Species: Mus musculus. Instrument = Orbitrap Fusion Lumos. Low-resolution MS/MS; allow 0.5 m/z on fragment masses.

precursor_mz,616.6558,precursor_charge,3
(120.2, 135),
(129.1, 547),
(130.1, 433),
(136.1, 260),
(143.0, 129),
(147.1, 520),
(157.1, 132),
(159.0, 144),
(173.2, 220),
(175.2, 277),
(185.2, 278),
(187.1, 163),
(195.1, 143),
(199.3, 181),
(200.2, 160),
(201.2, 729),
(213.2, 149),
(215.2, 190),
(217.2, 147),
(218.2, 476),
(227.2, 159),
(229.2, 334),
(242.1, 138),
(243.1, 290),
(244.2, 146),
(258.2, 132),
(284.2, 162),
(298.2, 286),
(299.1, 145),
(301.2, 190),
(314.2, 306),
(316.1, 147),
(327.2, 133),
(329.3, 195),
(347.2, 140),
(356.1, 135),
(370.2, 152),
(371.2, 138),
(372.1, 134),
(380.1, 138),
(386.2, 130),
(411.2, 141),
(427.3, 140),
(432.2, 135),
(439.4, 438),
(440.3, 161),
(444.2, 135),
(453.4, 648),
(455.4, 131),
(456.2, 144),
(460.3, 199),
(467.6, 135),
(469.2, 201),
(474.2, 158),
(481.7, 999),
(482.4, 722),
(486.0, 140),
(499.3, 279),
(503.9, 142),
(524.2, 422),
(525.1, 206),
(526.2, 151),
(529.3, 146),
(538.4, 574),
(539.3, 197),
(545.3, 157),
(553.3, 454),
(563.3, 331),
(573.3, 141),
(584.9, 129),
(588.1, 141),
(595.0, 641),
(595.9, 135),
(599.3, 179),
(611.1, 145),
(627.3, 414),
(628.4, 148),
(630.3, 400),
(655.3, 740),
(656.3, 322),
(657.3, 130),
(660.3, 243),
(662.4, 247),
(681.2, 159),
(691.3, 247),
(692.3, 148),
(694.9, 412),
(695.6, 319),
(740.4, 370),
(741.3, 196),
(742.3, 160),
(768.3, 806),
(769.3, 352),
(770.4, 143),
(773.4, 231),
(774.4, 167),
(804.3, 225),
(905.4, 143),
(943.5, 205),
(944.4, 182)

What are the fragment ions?
y1 147.1; y2 218.2; y3 347.2; y4 460.3; y6 660.3; y7 773.4; y9 943.5; b3++ 199.3; b5 655.3; b6 768.3; b7 905.4; b7++ 453.4; b8++ 481.7; b9++ 538.4; b10++ 595.0; b11++ 630.3; b12++ 694.9; y1-H2O 129.1; b5 13C 656.3; b6 13C 769.3

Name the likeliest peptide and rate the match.
#1 (-17.03)-QREEELHGILAELEAK (confidence 0.99)

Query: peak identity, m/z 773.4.
What appears at m/z 773.4 is y7, namely the last 7 residues (LAELEAK), charge 1+.

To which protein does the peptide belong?
E3 ubiquitin-protein ligase LRSAM1 (Lrsam1, Q80ZI6), residues 524 to 539.